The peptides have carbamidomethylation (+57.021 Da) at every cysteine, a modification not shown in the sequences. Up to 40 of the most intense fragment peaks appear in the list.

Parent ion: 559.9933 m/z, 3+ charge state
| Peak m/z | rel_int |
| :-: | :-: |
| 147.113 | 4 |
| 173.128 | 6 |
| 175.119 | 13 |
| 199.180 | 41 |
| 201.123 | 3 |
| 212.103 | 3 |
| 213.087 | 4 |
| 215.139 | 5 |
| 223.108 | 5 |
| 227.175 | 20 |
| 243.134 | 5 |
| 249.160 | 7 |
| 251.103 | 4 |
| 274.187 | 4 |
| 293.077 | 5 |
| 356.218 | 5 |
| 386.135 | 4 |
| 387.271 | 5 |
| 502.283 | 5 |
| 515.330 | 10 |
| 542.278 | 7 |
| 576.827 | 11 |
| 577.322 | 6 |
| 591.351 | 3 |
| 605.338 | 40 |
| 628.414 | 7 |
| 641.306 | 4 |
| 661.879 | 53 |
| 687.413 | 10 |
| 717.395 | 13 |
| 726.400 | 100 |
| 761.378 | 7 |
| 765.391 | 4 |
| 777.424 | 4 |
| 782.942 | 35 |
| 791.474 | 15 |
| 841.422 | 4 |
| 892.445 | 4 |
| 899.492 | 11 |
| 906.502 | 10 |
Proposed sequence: LLELGPRPDVATQIR
ID confidence: high
Modified residues: none
Chemical formula: C74H128N22O22
Theoretical neutral mass: 1676.9574 Da
Matched intensity: 72%
Bond coverage: 8 of 14
Precursor neutral mass: 1676.958 Da
Identified fragments:
* 726.40 = y13(2+)
* 661.88 = y12(2+)
* 199.18 = a2
* 605.34 = y11(2+)
* 782.94 = y14(2+)
* 227.18 = b2
* 175.12 = y1
* 717.40 = y13-H2O(2+)
* 576.83 = y10(2+)
* 899.49 = y8
* 687.41 = y6
* 356.22 = b3
* 215.14 = int(LE-CO)
* 243.13 = int(LE)
* 213.09 = int(PD)

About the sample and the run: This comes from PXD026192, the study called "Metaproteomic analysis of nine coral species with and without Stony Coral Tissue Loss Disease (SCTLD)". Recorded for this sample: organism: Dichocoenia stokesii; material: coral nubbin (tissue with skeleton). enzyme=trypsin. Analysis was carried out on Orbitrap Fusion Lumos.